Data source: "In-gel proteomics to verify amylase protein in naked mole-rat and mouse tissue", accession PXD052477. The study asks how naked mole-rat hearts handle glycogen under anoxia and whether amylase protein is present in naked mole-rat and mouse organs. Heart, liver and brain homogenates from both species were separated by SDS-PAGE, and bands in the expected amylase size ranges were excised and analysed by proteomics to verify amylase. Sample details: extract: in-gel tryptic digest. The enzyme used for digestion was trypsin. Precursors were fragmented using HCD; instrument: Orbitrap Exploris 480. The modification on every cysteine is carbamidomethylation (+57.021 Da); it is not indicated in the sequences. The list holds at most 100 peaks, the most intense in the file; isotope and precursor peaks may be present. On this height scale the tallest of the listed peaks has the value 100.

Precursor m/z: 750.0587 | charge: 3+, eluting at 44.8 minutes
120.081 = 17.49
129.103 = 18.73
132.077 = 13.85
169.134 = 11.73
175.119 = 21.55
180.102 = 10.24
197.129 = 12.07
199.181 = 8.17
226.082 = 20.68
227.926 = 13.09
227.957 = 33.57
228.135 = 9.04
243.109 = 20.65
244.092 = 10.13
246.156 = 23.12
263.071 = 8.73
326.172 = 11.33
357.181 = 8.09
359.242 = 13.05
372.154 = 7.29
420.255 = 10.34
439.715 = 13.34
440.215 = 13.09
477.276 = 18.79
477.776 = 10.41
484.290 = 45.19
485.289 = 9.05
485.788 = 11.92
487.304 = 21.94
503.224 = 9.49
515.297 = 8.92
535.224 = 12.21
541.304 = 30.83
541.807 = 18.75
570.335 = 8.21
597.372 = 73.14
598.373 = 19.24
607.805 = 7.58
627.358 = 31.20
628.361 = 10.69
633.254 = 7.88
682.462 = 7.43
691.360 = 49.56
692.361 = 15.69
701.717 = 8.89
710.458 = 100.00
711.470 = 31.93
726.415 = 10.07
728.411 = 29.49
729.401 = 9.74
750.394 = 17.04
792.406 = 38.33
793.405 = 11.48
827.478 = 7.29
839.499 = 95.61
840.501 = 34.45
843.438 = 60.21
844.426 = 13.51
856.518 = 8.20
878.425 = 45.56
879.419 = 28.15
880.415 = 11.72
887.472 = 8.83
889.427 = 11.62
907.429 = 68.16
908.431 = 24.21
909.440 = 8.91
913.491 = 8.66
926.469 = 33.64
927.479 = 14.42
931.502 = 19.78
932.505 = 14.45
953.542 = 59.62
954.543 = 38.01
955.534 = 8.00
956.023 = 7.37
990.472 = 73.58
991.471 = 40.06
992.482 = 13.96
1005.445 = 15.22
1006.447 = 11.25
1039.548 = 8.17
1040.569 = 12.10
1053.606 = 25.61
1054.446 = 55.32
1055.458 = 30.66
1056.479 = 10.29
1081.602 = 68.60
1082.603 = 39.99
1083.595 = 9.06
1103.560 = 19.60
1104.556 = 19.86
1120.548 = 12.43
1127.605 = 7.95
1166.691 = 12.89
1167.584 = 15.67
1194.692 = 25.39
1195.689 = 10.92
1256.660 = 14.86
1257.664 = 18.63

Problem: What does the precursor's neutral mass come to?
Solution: 2247.154 Da, from (m/z − 1.00728) × 3.

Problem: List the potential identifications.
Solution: IRVDILENQLM[+15.9949]DTGM[+15.9949]QLAR (prob. 0.90)

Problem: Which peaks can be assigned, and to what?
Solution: 175.119 = y1 | 246.156 = y2 | 359.242 = y3 | 487.304 = y4 | 691.360 = y6 | 792.406 = y7 | 907.429 = y8 | 484.290 = b4 | 597.372 = b5 | 710.458 = b6 | 839.499 = b7 | 420.255 = b7^2 | 953.542 = b8 | 477.276 = b8^2 | 1081.602 = b9 | 541.304 = b9^2 | 1194.692 = b10 | 570.335 = y5-CH4SO | 627.358 = y6-CH4SO | 728.411 = y7-CH4SO | 843.438 = y8-CH4SO | 889.427 = y8-H2O | 990.472 = y9-CH4SO | 1103.560 = y10-CH4SO | 682.462 = a6 | 1053.606 = a9 | 1166.691 = a10 | 226.082 = internal-EN-H2O | 243.109 = internal-NQ | 244.092 = internal-EN | 263.071 = internal-M[+15.9949]D | 372.154 = internal-ENQ | 477.776 = b8^2+i | 485.289 = b4+i | 541.807 = b9^2+i | 598.373 = b5+i | 628.361 = y6-CH4SO+i | 692.361 = y6+i | 793.405 = y7+i | 840.501 = b7+i | 908.431 = y8+i | 909.440 = y8+2i | 954.543 = b8+i | 991.471 = y9-CH4SO+i | 992.482 = y9-CH4SO+2i | 1082.603 = b9+i | 1104.556 = y10-CH4SO+i | 1195.689 = b10+i

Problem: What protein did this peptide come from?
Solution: Glutathione S-transferase (GW7_20138, G5BQX4, Heterocephalus glaber), residues 113 to 131 (not unique: other genes encoding it, 1).